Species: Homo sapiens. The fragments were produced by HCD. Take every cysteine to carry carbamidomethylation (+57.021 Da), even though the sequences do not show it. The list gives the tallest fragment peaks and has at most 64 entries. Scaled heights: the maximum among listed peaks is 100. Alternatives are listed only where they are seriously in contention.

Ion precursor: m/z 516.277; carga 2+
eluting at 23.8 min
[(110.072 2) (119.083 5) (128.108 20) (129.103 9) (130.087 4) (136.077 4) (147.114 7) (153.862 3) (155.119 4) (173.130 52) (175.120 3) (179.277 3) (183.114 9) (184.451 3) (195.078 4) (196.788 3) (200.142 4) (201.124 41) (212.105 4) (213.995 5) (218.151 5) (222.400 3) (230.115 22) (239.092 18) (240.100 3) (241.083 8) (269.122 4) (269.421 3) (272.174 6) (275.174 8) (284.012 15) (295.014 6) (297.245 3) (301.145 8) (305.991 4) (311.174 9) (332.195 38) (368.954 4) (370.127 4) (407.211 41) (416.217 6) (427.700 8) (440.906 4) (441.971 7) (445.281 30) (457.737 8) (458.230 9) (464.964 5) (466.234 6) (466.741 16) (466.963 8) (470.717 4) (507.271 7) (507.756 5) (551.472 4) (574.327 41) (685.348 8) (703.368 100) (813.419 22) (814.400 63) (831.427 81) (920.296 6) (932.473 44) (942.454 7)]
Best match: VTQEELGGAK
How sure: 99%
Formula: C43H74N12O17
Calculated monoisotopic mass: 1030.5295 Da
Species: Homo sapiens
Order not shown by the fragments: none
Annotated peaks:
[(110.072 2) [?] (119.083 5) [?] (128.108 20) [?] (129.103 9) [y1-H2O] (130.087 4) [y1-NH3] (136.077 4) [?] (147.114 7) [y1] (153.862 3) [?] (155.119 4) [?] (173.130 52) [a2] (175.120 3) [?] (179.277 3) [?] (183.114 9) [b2-H2O] (184.451 3) [?] (195.078 4) [?] (196.788 3) [?] (200.142 4) [y2-H2O] (201.124 41) [b2] (212.105 4) [internal TQ-H2O] (213.995 5) [?] (218.151 5) [y2] (222.400 3) [?] (230.115 22) [internal TQ] (239.092 18) [?] (240.100 3) [?] (241.083 8) [?] (269.122 4) [?] (269.421 3) [?] (272.174 6) [?] (275.174 8) [y3] (284.012 15) [?] (295.014 6) [?] (297.245 3) [?] (301.145 8) [?] (305.991 4) [?] (311.174 9) [b3-H2O] (332.195 38) [y4] (368.954 4) [?] (370.127 4) [?] (407.211 41) [y8-H2O^2] (416.217 6) [y8^2] (427.700 8) [?] (440.906 4) [?] (441.971 7) [?] (445.281 30) [y5] (457.737 8) [y9-H2O^2] (458.230 9) [b4] (464.964 5) [?] (466.234 6) [?] (466.741 16) [y9^2] (466.963 8) [?] (470.717 4) [?] (507.271 7) [precursor-H2O^2] (507.756 5) [?] (551.472 4) [?] (574.327 41) [y6] (685.348 8) [?] (703.368 100) [y7] (813.419 22) [y8-H2O] (814.400 63) [b8] (831.427 81) [y8] (920.296 6) [?] (932.473 44) [y9] (942.454 7) [?]]